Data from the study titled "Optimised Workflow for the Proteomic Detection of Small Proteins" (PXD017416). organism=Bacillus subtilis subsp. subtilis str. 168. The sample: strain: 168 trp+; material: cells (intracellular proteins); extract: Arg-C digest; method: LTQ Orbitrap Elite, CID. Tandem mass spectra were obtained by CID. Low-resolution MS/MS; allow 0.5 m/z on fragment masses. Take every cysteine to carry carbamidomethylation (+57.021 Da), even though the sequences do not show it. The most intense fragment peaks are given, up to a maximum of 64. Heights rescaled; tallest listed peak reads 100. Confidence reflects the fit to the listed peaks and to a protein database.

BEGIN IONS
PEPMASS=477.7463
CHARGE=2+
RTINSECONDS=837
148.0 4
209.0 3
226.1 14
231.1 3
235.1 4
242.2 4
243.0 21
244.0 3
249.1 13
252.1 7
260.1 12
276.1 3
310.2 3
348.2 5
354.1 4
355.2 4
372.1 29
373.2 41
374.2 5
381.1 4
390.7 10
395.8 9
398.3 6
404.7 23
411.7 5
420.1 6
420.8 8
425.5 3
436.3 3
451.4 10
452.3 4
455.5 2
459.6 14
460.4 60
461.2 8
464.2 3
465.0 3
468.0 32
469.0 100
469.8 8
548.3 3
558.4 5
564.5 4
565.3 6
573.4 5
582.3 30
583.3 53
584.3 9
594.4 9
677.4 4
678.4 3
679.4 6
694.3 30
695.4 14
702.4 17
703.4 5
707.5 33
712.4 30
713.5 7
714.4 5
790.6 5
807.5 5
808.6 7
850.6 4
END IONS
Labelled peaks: 148.0 [y1 +E], 276.1 [y2 +K], 373.2 [y3 +P], 583.3 [y5 +PL], 712.4 [y6 +E], 243.0 [b2 +NQ], 372.1 [b3 +E], 582.3 [b5 +PL], 679.4 [b6 +P], 807.5 [b7 +K], 226.1 [b2-NH3], 354.1 [b3-H2O], 469.0 [prec-H2O²⁺], 374.2 [y3 13C], 584.3 [y5 13C], 713.5 [y6 13C]
ID: NQEPLPKE [very strong, 99%]
Mods: none; Molecular formula: C41H67N11O15; Mass error: -3.9 ppm; Explained intensity: 45%; Backbone bonds with an ion: 5 of 7; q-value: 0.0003; Protein: Uncharacterized protein YdjO (ydjO, O34759); Species: Bacillus subtilis; Measured neutral mass: 953.478 Da; Peptide ends: one end was not made by the enzyme; Order taken from the database: N1-Q2, P4-L5